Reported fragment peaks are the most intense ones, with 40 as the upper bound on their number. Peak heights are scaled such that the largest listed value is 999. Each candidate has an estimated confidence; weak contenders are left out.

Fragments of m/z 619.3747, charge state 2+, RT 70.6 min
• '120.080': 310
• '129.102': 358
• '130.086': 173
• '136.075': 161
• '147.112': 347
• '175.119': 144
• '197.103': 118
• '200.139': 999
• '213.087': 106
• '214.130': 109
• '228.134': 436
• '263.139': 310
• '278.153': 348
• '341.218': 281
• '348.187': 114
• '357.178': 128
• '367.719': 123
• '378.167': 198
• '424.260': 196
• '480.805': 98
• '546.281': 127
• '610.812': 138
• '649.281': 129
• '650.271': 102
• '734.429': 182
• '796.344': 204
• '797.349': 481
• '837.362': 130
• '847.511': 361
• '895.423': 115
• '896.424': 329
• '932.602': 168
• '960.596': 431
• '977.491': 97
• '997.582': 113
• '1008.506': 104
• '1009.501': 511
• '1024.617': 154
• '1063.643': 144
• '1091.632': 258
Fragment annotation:
y(1)	147.112
y(2)	278.153
y(10)	1024.617
b(2)	214.130
b(8)	734.429
b(8) 2+	367.719
b(9)	847.511
b(9) 2+	424.260
b(10)	960.596
b(10) 2+	480.805
b(11)	1091.632
y(1)-H2O	129.102
y(1)-NH3	130.086
b(2)-NH3	197.103
a(10)	932.602
a(11)	1063.643
First choice: GRPGPIGVLLMK [high]
Precursor mass error: -2.3 ppm | Bonds covered: 5 of 11
Probable co-eluting peptide: NILVFGEDGSGK (2+), giving b(2) 228.134, b(3) 341.218, y(4) 348.187, y(7) 649.281, y(8) 796.344

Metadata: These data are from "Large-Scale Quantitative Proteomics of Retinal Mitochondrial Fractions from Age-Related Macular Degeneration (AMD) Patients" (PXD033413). Organism of origin: Homo sapiens. Conditions of this sample: material: retinal pigment epithelium, organelle-enriched fraction; clinical group: no AMD (Minnesota Grading System stage 1). Cleaved with trypsin. Data acquired on Orbitrap Fusion Lumos.